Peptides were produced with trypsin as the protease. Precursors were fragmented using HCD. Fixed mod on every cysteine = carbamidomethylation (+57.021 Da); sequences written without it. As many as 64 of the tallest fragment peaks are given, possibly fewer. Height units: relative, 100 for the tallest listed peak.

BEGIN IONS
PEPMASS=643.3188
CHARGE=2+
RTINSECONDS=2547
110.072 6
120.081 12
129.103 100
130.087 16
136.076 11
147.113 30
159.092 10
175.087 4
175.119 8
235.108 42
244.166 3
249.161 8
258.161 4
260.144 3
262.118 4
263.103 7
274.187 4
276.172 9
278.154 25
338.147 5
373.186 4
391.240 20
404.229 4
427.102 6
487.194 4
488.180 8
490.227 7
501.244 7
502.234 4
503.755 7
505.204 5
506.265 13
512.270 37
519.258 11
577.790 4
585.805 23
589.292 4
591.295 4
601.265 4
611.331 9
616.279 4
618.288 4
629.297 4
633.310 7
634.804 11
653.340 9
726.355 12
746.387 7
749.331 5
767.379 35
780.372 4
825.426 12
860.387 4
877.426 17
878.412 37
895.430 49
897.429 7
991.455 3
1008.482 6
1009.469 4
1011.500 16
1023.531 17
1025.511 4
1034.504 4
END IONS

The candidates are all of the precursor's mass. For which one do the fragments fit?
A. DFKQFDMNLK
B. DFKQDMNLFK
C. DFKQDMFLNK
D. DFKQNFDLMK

D

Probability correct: 99%
Peak annotations: 120.08 = imm. F; 129.10 = y1-H2O; 130.09 = y1-NH3; 147.11 = y1; 235.11 = a2; 260.14 = y2-H2O; 262.12 = internal NF; 263.10 = b2; 276.17 = internal FK; 278.15 = y2; 373.19 = b3-H2O; 391.24 = y3; 404.23 = internal FKQ; 501.24 = b4-H2O; 502.23 = b4-NH3; 503.76 = y8-NH3^2+; 505.20 = internal QNFD; 506.27 = y4; 512.27 = y8^2+; 519.26 = b4; 585.81 = y9^2+; 616.28 = b5-NH3; 634.80 = precursor-NH3^2+; 653.34 = y5; 767.38 = y6; 780.37 = b6; 877.43 = y7-H2O; 878.41 = y7-NH3; 895.43 = y7; 991.46 = b8-NH3; 1008.48 = b8; 1023.53 = y8